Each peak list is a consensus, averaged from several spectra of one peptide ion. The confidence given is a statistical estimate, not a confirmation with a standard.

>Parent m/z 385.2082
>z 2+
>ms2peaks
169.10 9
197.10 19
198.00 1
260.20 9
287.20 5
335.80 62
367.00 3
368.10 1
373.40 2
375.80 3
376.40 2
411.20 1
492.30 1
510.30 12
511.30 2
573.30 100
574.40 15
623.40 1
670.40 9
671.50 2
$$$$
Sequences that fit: {"VPPVDDK": 0.95}
PTMs: none | Residues the ladder does not order: P3-D6
Fragment matches:
573.30 → y5
287.20 → y5^2
670.40 → y6
335.80 → y6^2
197.10 → b2
623.40 → b6
169.10 → a2
574.40 → y5 M+1
671.50 → y6 M+1

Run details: Source organism: Gallus gallus. Fragmentation mode: CID. Fragments were measured at unit resolution, so match them within 0.5 m/z.